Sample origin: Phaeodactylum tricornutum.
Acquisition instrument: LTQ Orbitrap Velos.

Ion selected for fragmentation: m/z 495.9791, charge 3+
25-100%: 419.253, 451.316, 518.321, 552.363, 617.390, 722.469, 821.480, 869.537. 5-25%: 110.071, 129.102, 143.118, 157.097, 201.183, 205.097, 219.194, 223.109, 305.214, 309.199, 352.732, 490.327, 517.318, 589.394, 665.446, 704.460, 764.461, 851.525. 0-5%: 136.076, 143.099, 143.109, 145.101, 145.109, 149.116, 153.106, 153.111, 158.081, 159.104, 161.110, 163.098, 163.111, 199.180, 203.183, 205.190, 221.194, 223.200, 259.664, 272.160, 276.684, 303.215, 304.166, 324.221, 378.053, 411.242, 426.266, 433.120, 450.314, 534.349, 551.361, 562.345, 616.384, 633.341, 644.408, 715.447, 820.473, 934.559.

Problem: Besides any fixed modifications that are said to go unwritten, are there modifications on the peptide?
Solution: Yes, it has an iTRAQ 8-plex tag on the N-terminus and an iTRAQ 8-plex tag on K8.

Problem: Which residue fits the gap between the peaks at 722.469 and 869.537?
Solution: The difference is 147.068, which corresponds to phenylalanine (F), residue mass 147.068.

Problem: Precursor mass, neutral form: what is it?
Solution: Subtract 1.00728 from the m/z and multiply the result by 3: 1484.915 Da.

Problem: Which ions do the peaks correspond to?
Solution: y1 +K[+304.2054] = 451.316; y2 +T = 552.363; y2^2 = 276.684; y3 +L = 665.446; y4 +G = 722.469; y5 +F = 869.537; b1 +[+304.2054]-N = 419.253; b2 +V = 518.321; b3 +V = 617.390; b4 +F = 764.461; b5 +G = 821.480; b6 +L = 934.559; y2-18 = 534.349; y3-18^2 = 324.221; y4-18 = 704.460; y4-18^2 = 352.732; y5-18 = 851.525; y5-18^2 = 426.266; a2 = 490.327; a3 = 589.394; int(FG) = 205.097; int(GLT) = 272.160; int(VFG) = 304.166; cleaved tag = 305.214

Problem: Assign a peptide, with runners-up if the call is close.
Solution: [+304.2054]-NVVFGLTK[+304.2054]
Match confidence: almost certain